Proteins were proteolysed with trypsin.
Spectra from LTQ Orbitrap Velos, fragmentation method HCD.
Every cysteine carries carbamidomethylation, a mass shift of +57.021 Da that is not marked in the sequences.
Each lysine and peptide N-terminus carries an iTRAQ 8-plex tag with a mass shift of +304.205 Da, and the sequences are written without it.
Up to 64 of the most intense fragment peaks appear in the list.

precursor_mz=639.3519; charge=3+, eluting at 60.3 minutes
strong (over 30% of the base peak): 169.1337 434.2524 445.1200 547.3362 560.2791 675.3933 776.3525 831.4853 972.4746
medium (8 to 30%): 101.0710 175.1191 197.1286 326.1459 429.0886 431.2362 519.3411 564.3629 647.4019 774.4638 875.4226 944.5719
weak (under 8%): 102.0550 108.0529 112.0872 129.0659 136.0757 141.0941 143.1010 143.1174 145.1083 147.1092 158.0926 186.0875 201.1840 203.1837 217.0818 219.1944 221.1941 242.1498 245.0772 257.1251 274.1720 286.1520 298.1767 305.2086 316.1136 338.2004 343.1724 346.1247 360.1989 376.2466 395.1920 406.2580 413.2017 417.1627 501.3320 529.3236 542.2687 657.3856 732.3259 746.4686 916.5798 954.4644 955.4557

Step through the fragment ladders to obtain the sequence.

The neutral mass calculated from the precursor m/z 639.3519 and charge 3+ is 1915.034 Da.

y series (read from the C-terminus; start 19.018, water plus a proton):
y1 175.1191: +156.1013 = R
y3 360.1989: +185.0798 = possibly A + N, or G + Q (order not shown)
y4 431.2362: +71.0373 = A
y5 560.2791: +129.0429 = E
y7 776.3525: +216.0734 = possibly D + T, or E + S (order not shown)
y8 875.4226: +99.0701 = V
y9 972.4746: +97.0520 = P
From: last y ion; to: whole peptide (MH+); difference: 943.57 = unidentified residues

b series from the N-terminal end, starting value H+ (1.007):
b1 434.2524: +433.2451 = E with the terminal +304.21
b2 547.3362: +113.0838 = L/I
b3 675.3933: +128.0571 = Q
b4 774.4638: +99.0705 = V
b5 831.4853: +57.0215 = G
b6 944.5719: +113.0866 = L/I

These steps get as far as ELQVGLPV{216.0734}EA{185.0798}R, leaving the gaps open. L is written for L/I.

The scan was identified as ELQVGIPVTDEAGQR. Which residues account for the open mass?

216.0734 Da is TD, whose residues add up to 216.075.
185.0798 Da is GQ, whose residues add up to 185.080.
Peptide mass: 1915.032 Da (calculated).

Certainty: 99%
Peak identities: 175.1191 [y1], 360.1989 [y3], 431.2362 [y4], 560.2791 [y5], 776.3525 [y7], 875.4226 [y8], 972.4746 [y9], 434.2524 [b1], 547.3362 [b2], 675.3933 [b3], 774.4638 [b4], 831.4853 [b5], 944.5719 [b6], 158.0926 [y1-NH3], 286.1520 [y2-NH3], 343.1724 [y3-NH3], 542.2687 [y5-H2O], 954.4644 [y9-H2O], 955.4557 [y9-NH3], 529.3236 [b2-H2O], 657.3856 [b3-H2O], 406.2580 [a1], 519.3411 [a2], 647.4019 [a3], 746.4686 [a4], 916.5798 [a6], 129.0659 [AG internal], 169.1337 [PV-CO internal], 186.0875 [GQ internal], 197.1286 [PV internal], 217.0818 [TD internal], 242.1498 [LQ internal], 245.0772 [DE internal], 257.1251 [AGQ internal], 298.1767 [PVT internal], 316.1136 [DEA internal], 346.1247 [TDE internal], 413.2017 [PVTD internal], 417.1627 [TDEA internal], 101.0710 [immonium Q], 102.0550 [immonium E], 112.0872 [immonium R-NH3], 305.2086 [intact tag]